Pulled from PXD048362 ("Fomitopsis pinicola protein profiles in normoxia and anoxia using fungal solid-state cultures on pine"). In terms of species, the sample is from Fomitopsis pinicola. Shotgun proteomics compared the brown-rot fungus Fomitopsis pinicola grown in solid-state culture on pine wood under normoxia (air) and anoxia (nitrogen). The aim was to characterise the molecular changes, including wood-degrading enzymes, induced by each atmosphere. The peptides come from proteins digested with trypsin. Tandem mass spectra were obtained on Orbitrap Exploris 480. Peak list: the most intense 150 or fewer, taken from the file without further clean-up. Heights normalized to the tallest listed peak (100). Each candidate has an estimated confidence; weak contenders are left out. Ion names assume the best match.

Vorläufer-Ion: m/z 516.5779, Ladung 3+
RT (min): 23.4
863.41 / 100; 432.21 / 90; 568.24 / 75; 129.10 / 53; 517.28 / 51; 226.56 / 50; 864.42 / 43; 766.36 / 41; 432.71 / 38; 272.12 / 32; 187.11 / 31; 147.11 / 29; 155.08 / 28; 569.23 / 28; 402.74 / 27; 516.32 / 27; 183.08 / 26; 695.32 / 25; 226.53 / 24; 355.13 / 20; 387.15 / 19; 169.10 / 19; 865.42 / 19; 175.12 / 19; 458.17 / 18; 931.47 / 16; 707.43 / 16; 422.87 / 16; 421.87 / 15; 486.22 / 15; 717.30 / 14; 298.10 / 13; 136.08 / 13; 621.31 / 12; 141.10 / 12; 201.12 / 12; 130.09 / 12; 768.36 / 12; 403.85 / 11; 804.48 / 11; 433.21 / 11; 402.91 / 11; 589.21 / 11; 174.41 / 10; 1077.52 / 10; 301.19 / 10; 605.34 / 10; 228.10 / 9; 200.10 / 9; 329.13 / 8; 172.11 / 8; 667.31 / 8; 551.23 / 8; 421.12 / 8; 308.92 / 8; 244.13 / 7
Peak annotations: y1 147.11; y5 695.32; y6 766.36; y7 863.41; y7++ 432.21; y9 1077.52; b2 200.10; y1-H2O 129.10; y1-NH3 130.09; b2-NH3 183.08; b3-NH3 298.10; b4-NH3 355.13; b6-H2O 568.24; b7-H2O 667.31; a2 172.11; int(PA-CO) 141.10; int(PA) 169.10; int(DGV) 272.12; int(PAC(cam)) 329.13; int(DGVD) 387.15; int(C(cam)EM) 421.12; int(PAC(cam)E) 458.17; int(PAC(cam)EM) 589.21; y7++ M+1 432.71; y7++ M+2 433.21; y7 M+1 864.42; y7 M+2 865.42
Sequence: QADGVDVPAC(cam)EMKK
Match probability: 90%
Lower-ranked matches: none found
Elemental formula: C63H106N18O23S2
Theoretical neutral mass: 1546.7120 Da
Mass error: -0.1 ppm
Share of listed intensity explained: 59%
Bond coverage: 6 of 13
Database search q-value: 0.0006